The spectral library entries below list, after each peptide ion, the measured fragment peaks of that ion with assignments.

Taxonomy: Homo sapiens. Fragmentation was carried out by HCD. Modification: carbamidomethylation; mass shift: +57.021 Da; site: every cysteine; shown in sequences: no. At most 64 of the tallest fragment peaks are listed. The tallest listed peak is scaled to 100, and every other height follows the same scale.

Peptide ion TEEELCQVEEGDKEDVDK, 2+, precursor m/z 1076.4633
1163.5062 | 100 <y10>
1550.6637 | 79 <y13>
1262.5750 | 71 <y11>
489.1828 | 67 <b4>
905.4213 | 59 <y8>
733.3727 | 47 <y6>
231.0974 | 47 <b2>
262.1396 | 46 <y2>
1034.4635 | 45 <y9>
1390.6340 | 38 <y12>
360.1391 | 36 <b3>
1373.6062 | 36 <y12-NH3>
961.4206 | 35 <y16++>
602.2657 | 32 <b5>
1145.4946 | 31 <y10-H2O>
361.2078 | 31 <y3>
832.3774 | 26 <y14++>
1663.7561 | 26 <y14>
476.2352 | 25 <y4>
1067.4608 | 25 <precursor-H2O++>
989.4225 | 24 <b8>
259.0921 | 24 <int(EE)>
605.2770 | 22 <y5>
896.8973 | 22 <y15++>
775.8347 | 22 <y13++>
1792.7533 | 21
1791.7227 | 20 <b15>
1533.6503 | 19 <y13-NH3>
1017.4105 | 18
203.1026 | 18 <a2>
762.2980 | 18 <b6>
574.2712 | 17 <a5>
584.2555 | 16 <b5-H2O>
888.3749 | 15
471.1717 | 15 <b4-H2O>
890.3553 | 14 <b7>
372.1768 | 14 <int(EEL)>
289.0960 | 13 <int(CQ)>
1016.4534 | 12 <y9-H2O>
1890.8022 | 12 <b16>
952.4186 | 12 <y16-H2O++>
759.3224 | 12
848.4003 | 11 <y7>
1404.5701 | 11
902.3727 | 11
1532.6459 | 10 <y13-H2O>
2005.8123 | 10 <b17>
1244.5586 | 10 <y11-H2O>
1372.6318 | 10 <y12-H2O>
1676.6881 | 10 <b14>
734.3887 | 9
461.1885 | 9 <a4>
971.4146 | 9 <b8-H2O>
587.2679 | 8 <y5-H2O>
1118.4670 | 8 <b9>
872.3437 | 8 <b7-H2O>
1116.4633 | 8
241.0819 | 8 <int(EE-H2O)>
1921.8406 | 8 <y16>
342.1285 | 8 <b3-H2O>
1665.7277 | 7
402.1807 | 7 <int(LCQ)>
744.2830 | 7 <b6-H2O>
455.2116 | 7
Probability: 99%